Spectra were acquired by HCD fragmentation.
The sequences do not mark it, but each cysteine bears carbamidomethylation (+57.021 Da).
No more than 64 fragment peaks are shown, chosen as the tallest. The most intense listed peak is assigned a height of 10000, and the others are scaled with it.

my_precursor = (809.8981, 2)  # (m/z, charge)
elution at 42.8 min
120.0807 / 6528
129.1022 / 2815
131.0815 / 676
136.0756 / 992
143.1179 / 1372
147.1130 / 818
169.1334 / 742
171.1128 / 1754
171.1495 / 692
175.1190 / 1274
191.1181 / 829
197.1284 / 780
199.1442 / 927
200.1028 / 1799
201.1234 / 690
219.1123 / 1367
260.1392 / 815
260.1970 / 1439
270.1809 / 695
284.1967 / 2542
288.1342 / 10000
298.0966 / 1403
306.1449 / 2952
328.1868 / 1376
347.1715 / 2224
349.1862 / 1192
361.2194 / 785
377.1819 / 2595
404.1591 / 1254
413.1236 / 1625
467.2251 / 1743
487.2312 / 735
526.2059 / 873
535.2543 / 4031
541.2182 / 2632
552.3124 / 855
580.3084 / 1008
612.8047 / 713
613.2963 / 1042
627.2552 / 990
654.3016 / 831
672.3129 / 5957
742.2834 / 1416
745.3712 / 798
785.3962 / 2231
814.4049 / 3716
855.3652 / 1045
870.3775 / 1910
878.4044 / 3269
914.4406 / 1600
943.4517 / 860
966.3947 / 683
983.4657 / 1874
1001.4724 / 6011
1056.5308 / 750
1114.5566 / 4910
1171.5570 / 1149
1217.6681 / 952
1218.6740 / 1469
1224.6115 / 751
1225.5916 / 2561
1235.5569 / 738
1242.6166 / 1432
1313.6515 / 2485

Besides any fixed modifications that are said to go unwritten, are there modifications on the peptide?
No.

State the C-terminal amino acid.
L/I (leucine or isoleucine).

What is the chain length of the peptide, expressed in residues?
14 residues long.

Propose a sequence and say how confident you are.
GTFAQLSELHCDKL - 0.99

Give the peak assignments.
immonium F (120.0807); a2 (131.0815); internal FA-CO (191.1181); internal AQ (200.1028); internal LS (201.1234); internal FA (219.1123); y2 (260.1970); b3-H2O (288.1342); internal HC (298.0966); b3 (306.1449); internal FAQ (347.1715); a4 (349.1862); b4 (377.1819); internal CDK (404.1591); internal HCD (413.1236); internal SELH (467.2251); b5-H2O (487.2312); internal LHCD (526.2059); y4 (535.2543); internal HCDK (541.2182); y10-H2O^2+ (612.8047); y10-NH3^2+ (613.2963); y5-H2O (654.3016); y5 (672.3129); y6 (785.3962); y7 (914.4406); y8-H2O (983.4657); y8 (1001.4724); y9 (1114.5566); y10-H2O (1224.6115); y10-NH3 (1225.5916); y10 (1242.6166); y11 (1313.6515)

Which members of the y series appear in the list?
y2, y4, y5, y6, y7, y8, y9, y10 and y11.

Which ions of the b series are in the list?
b3 and b4.

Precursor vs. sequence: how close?
The error is -0.3 ppm, given a calculated m/z of 809.8983.

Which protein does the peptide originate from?
Hemoglobin subunit gamma-2 (HBG2, P69892), residues 84 to 97 (other genes whose proteins hold it: 1).